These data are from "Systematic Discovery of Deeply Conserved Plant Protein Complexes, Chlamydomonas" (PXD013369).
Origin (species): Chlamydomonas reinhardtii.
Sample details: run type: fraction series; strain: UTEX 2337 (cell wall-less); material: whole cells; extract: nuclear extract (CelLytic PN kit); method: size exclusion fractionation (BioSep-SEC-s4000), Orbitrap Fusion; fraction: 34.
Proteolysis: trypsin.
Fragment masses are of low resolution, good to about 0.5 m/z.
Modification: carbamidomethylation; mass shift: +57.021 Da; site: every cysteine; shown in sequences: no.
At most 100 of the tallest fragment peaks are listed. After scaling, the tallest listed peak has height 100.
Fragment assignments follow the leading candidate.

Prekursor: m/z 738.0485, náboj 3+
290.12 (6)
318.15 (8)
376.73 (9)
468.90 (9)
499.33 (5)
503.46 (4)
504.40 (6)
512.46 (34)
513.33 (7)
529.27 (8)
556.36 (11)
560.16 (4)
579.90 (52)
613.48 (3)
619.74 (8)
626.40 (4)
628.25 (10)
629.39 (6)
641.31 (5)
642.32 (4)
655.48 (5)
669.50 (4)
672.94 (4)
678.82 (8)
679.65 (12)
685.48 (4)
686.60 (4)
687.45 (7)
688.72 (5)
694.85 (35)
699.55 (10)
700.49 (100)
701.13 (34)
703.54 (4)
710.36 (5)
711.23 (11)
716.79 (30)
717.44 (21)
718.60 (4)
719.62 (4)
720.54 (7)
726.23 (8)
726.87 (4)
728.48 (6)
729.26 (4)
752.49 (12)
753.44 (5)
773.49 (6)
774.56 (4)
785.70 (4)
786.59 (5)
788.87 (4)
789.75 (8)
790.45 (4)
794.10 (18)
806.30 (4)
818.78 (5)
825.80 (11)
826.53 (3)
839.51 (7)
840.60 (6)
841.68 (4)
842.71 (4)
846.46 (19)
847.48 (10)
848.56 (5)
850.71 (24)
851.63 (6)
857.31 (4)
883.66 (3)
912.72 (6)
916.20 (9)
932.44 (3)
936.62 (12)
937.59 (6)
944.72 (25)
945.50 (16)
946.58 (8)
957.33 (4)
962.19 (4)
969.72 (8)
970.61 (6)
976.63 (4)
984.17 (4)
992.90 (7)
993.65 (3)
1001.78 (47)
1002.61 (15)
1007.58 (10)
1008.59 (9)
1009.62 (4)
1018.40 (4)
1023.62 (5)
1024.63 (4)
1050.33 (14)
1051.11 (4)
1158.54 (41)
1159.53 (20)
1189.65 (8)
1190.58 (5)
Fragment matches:
m/z 499.33: y4
m/z 556.36: y5
m/z 655.48: y6
m/z 752.49: y7
m/z 376.73: y7^2
m/z 839.51: y8
m/z 936.62: y9
m/z 468.90: y9^2
m/z 1023.62: y10
m/z 512.46: y10^2
m/z 613.48: y12^2
m/z 794.10: y15^2
m/z 850.71: y16^2
m/z 916.20: y17^2
m/z 944.72: y18^2
m/z 1001.78: y19^2
m/z 1050.33: y20^2
m/z 700.49: y20^3
m/z 626.40: b6
m/z 1189.65: b11
m/z 753.44: y7 M+1
m/z 937.59: y9 M+1
m/z 1024.63: y10 M+1
m/z 1190.58: b11 M+1
Suggested sequence: LPNGMITIM[+15.9949]SDSPSPVGPVRK
Confidence: 0.90
Other possibilities: LPNGM[+15.9949]ITIMSDSPSPVGPVRK, probability 0.05
Same sequence; the site is what is uncertain.
Mods: oxidation on M9
Formula: C95H162N26O30S2
Matched intensity: 37%
Backbone bonds with an ion: 14 of 20
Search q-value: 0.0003
Protein match: Glyoxal or galactose oxidase (CHLRE_16g657200v5, A0A2K3CTA8)
Residues: 152-172
Species: Chlamydomonas reinhardtii
Order not shown by the fragments: T7-M9, S10-D11, P18-K21